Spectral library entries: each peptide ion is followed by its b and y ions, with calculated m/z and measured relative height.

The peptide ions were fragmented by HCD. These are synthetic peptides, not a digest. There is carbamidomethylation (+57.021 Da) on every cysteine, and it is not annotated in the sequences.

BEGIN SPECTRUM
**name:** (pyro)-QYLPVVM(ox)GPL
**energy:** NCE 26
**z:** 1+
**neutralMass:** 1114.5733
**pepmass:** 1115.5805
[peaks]
229.155(11) (y2+)
286.176(7) (y3+)
433.212(71) (y4+)
485.239(8) (b4+)
532.280(59) (y5+)
584.308(40) (b5+)
683.376(41) (b6+)
728.401(100) (y7+)
830.412(12) (b7+)
END SPECTRUM

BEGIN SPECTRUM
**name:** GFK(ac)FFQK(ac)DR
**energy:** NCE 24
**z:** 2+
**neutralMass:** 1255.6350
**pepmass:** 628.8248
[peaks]
175.119(6) (y1+)
205.097(7) (b2+)
290.146(9) (y2+)
375.203(73) (b3+)
460.251(16) (y3+)
522.271(14) (b4+)
526.780(63) (y7++)
588.310(27) (y4+)
600.314(4) (y8++)
669.340(7) (b5+)
735.378(57) (y5+)
797.398(4) (b6+)
882.447(100) (y6+)
967.504(3) (b7+)
1052.552(15) (y7+)
1082.531(2) (b8+)
END SPECTRUM

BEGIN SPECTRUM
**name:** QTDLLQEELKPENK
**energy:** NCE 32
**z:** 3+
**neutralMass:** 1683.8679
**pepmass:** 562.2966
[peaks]
147.113(29) (y1+)
230.114(9) (b2+)
244.129(9) (y4++)
261.156(38) (y2+)
308.177(3) (y5++)
364.719(6) (y6++)
390.198(4) (y3+)
429.240(7) (y7++)
458.225(4) (b4+)
487.251(100) (y4+)
493.761(12) (y8++)
557.791(41) (y9++)
571.309(4) (b5+)
614.333(83) (y10++)
615.346(32) (y5+)
670.875(14) (y11++)
728.388(37) (y12++)
769.888(4) (b13++)
778.912(12) (y13++)
857.473(24) (y7+)
986.515(37) (y8+)
1114.574(11) (y9+)
1227.658(3) (y10+)
END SPECTRUM

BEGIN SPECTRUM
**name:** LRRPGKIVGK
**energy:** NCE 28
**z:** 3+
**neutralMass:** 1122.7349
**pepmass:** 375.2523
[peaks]
147.113(25) (y1+)
204.134(21) (y2+)
213.650(10) (b3++)
303.203(5) (y3+)
354.735(21) (b6++)
411.277(31) (b7++)
426.294(6) (b3+)
460.811(37) (b8++)
489.322(100) (b9++)
580.368(4) (b5+)
708.463(4) (b6+)
821.547(4) (b7+)
END SPECTRUM

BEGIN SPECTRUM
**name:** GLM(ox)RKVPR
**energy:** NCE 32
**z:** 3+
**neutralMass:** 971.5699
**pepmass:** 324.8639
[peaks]
136.589(5) (y2++)
171.113(7) (b2+)
175.119(43) (y1+)
272.172(100) (y2+)
328.222(20) (y5++)
351.210(5) (b6++)
371.240(20) (y3+)
401.739(30) (y6++)
499.335(25) (y4+)
602.344(5) (b5+)
END SPECTRUM

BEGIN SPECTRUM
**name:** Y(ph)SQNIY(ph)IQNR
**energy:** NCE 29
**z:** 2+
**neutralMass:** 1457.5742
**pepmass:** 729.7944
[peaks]
175.119(18) (y1+)
289.162(6) (y2+)
331.069(13) (b2+)
417.220(27) (y3+)
443.713(4) (y6++)
459.128(16) (b3+)
530.305(35) (y4+)
573.170(17) (b4+)
686.255(18) (b5+)
773.334(100) (y5+)
886.418(42) (y6+)
1000.461(58) (y7+)
END SPECTRUM

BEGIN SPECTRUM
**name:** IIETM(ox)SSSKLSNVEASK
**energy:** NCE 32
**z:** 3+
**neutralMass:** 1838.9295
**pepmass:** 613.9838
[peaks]
147.113(6) (y1+)
227.175(21) (b2+)
234.145(13) (y2+)
305.182(13) (y3+)
356.218(2) (b3+)
434.225(12) (y4+)
533.293(4) (y5+)
575.309(2) (y11++)
618.825(9) (y12++)
647.336(4) (y6+)
692.343(15) (y13++)
734.368(18) (y7+)
742.867(37) (y14++)
807.388(100) (y15++)
847.452(15) (y8+)
863.930(45) (y16++)
975.547(6) (y9+)
1062.579(8) (y10+)
1149.611(6) (y11+)
1236.643(8) (y12+)
END SPECTRUM

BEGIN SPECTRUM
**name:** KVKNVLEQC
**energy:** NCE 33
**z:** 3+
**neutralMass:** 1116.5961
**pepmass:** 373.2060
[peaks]
179.048(100) (y1+)
228.171(11) (b2+)
285.192(6) (b5++)
341.734(14) (b6++)
356.266(7) (b3+)
406.255(10) (b7++)
470.285(13) (b8++)
569.377(20) (b5+)
682.461(16) (b6+)
811.504(7) (b7+)
END SPECTRUM

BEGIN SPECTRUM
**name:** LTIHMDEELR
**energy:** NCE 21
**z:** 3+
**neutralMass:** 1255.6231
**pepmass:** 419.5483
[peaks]
175.119(2) (y1+)
215.139(11) (b2+)
288.203(7) (y2+)
356.178(1) (b6++)
396.681(2) (y6++)
417.246(3) (y3+)
465.211(41) (y7++)
465.282(2) (b4+)
521.753(56) (y8++)
546.288(4) (y4+)
572.277(100) (y9++)
661.315(7) (y5+)
792.356(15) (y6+)
929.415(5) (y7+)
969.435(1) (b8+)
END SPECTRUM

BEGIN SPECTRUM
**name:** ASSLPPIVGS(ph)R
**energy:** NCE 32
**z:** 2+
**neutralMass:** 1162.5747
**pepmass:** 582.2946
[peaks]
159.076(11) (b2+)
175.119(11) (y1+)
246.108(17) (b3+)
354.676(4) (y6++)
359.193(5) (b4+)
399.139(2) (y3+)
403.202(46) (y7++)
456.245(2) (b5+)
498.207(5) (y4+)
611.291(4) (y5+)
805.397(100) (y7+)
1005.513(5) (y9+)
END SPECTRUM

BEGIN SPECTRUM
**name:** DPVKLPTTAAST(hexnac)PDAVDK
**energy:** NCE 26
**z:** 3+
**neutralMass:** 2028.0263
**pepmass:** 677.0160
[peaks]
147.113(5) (y1+)
213.087(6) (b2+)
262.140(7) (y2+)
312.155(18) (b3+)
432.245(6) (y4+)
440.250(51) (b4+)
462.263(27) (b9++)
497.782(15) (b10++)
541.298(7) (b11++)
553.334(100) (b5+)
644.325(72) (y6+)
923.520(7) (b9+)
994.557(9) (b10+)
1081.589(5) (b11+)
END SPECTRUM

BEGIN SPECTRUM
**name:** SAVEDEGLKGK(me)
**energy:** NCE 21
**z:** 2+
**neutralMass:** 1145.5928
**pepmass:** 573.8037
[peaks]
159.076(15) (b2+)
218.150(13) (y2+)
258.145(22) (b3+)
346.245(4) (y3+)
387.187(12) (b4+)
445.235(14) (y8++)
494.769(100) (y9++)
502.214(19) (b5+)
516.350(15) (y5+)
530.288(5) (y10++)
631.257(3) (b6+)
645.393(30) (y6+)
760.420(31) (y7+)
801.362(3) (b8+)
889.463(52) (y8+)
988.531(16) (y9+)
END SPECTRUM